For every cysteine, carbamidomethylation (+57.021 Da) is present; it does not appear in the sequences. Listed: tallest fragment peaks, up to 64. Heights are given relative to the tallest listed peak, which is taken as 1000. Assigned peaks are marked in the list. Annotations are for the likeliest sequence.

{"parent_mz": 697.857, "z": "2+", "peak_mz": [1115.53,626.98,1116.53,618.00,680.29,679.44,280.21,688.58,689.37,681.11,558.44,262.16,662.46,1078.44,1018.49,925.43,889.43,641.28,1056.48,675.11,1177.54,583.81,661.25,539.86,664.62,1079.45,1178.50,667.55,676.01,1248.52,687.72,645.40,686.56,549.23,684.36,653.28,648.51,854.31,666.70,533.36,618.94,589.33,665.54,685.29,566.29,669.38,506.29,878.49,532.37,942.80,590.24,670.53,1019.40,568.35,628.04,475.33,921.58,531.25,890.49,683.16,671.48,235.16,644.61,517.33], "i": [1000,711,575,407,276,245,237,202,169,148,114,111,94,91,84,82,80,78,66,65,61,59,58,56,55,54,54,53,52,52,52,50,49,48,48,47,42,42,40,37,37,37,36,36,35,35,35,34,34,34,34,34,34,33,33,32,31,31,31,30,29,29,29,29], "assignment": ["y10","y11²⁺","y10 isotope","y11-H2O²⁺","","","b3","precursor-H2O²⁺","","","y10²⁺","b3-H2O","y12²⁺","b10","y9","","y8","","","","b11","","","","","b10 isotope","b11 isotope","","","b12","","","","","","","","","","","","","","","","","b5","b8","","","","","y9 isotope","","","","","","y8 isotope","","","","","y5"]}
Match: AAHPEWSVAEVAK
ID confidence: 99%
Precursor neutral mass: 1393.699 Da | Residues whose order the peaks leave open: W6-V8, A9-E10

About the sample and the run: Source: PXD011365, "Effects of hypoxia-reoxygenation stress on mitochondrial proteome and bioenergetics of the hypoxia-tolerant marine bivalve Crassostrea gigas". Source species: Magallana gigas. The sample: material: gill mitochondria; extract: phosphoprotein-enriched mitochondrial proteins. The digest was prepared with trypsin. The fragment scans are low resolution (about ±0.5 m/z).